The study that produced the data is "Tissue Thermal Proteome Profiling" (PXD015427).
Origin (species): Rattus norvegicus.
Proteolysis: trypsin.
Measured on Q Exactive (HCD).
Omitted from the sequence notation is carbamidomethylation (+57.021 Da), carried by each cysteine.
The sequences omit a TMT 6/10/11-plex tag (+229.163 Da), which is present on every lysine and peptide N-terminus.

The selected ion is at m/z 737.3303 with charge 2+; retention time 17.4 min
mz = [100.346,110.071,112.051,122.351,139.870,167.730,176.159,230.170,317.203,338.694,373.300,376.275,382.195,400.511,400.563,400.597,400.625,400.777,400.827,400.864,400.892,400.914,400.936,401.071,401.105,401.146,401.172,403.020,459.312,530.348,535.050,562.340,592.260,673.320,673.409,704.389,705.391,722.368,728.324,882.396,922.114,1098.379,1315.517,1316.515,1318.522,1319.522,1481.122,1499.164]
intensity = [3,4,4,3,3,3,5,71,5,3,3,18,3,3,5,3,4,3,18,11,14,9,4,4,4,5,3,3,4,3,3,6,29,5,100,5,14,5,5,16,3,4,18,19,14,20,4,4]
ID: SCDCCGEK (0.99)
Calculated monoisotopic mass: 1472.6464 Da | Mass error: -0.2 ppm | Share of listed intensity explained: 32% | Backbone bonds with an ion: 5 of 7 | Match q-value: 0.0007 | Observed mass: 1472.646 Da | Order not fixed by the main ion series: C2-D3, G6-E7
Fragment assignments:
mz,ion
230.170,whole tag
317.203,b1
376.275,y1
562.340,y3
592.260,b3
722.368,y4
728.324,prec-H2O^2+
882.396,y5
1098.379,b7